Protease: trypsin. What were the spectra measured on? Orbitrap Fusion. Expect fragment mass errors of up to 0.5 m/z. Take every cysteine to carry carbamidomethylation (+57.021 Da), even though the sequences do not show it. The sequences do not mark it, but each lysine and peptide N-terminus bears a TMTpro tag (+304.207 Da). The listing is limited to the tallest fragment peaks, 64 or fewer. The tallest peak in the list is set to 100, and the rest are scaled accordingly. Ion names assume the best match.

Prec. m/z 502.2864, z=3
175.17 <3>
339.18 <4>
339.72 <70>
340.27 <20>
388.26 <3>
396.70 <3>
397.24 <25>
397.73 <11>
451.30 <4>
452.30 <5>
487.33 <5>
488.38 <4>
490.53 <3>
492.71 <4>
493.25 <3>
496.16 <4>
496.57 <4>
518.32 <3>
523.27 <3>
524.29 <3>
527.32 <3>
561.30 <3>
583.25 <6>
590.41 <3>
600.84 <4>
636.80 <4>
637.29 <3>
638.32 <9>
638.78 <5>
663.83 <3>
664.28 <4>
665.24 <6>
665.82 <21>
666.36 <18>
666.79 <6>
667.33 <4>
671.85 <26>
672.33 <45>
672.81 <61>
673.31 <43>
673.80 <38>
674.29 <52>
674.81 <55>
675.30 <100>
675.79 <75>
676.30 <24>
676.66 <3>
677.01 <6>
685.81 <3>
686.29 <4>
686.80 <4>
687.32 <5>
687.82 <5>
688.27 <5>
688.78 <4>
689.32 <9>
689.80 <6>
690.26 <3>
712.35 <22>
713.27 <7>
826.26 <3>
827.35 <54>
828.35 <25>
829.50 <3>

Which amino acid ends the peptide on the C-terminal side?
Residue: arginine (R).

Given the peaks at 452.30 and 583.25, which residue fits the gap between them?
The gap comes to 130.95. The residue that fits is methionine (M), residue mass 131.04.

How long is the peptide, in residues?
Number of residues: 7.

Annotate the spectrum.
* 175.17 = y1+
* 339.72 = y3++
* 397.24 = y4++
* 527.32 = y6++
* 452.30 = b1+
* 583.25 = b2+
* 712.35 = b3+
* 827.35 = b4+
* 665.82 = b6++
* 713.27 = b3+ isotope
* 828.35 = b4+ isotope

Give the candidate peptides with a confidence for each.
FMEDAKR
Probability correct: 90%
Alternative assignments: none close

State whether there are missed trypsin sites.
The enzyme failed to cut after K6, giving a count of 1.

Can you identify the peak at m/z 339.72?
At m/z 339.72 the ion is y3++, which denotes the last 3 residues (AKR), charge 2+.